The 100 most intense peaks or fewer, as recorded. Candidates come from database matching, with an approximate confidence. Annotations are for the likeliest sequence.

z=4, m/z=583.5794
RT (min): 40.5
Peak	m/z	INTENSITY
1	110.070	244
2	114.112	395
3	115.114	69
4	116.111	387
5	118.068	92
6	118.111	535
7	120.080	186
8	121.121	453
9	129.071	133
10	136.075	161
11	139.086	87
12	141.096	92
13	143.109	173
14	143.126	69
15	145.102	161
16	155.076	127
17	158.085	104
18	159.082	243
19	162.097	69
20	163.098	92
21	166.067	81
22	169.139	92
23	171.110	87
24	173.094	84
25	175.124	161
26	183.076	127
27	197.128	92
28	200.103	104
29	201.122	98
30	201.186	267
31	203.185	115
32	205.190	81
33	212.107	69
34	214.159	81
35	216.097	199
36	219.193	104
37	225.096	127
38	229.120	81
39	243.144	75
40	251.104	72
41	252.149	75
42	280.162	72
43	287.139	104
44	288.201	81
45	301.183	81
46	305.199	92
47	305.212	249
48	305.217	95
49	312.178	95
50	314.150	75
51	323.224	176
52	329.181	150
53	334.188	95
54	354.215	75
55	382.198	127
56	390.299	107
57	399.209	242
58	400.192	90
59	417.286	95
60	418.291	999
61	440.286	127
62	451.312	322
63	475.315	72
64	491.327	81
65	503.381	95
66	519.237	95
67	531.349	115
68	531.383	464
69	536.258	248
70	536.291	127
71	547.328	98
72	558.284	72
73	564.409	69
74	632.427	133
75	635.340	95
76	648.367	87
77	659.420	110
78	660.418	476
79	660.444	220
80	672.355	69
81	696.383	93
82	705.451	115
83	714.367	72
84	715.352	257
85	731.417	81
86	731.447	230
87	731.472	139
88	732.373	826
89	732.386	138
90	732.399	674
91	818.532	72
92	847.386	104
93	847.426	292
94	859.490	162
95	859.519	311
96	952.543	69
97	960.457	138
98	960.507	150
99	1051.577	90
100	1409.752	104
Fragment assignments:
y2	312.178
y3	399.209
y4	536.258
y5	635.340
y6	732.386
y7	847.426
y8	960.507
b1	418.291
b2	531.383
b3	660.418
b4	731.472
b5	859.519
y4-17	519.237
y6-18	714.367
y6-17	715.352
a1	390.299
a2	503.381
a3	632.427
internal TGG	216.097
internal TGGI	329.181
internal PVH	334.188
immonium H	110.070
intact tag	305.212
tag reporter	114.112
tag reporter	115.114
tag reporter	116.111
tag reporter	118.111
tag reporter	121.121
Top hit: [iTRAQ8plex]-LLEAQIATGGIIDPVHSHR, 99%
Mods: an iTRAQ 8-plex tag on the N-terminus | Chemical formula: C96[13C]7H171N30[15N]O30 | Calculated mass: 2330.3013 Da | Mass error: -5.5 ppm | Backbone bonds with an ion: 12 of 18 | Neutral mass: 2330.288 Da | Stretches of unproven order: I6-I11, H18-R19

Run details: The analysed material came from Felis catus. Recorded for this sample: time: 7 days post-infection. The protease here was trypsin. For these measurements the instrument was TripleTOF 5600.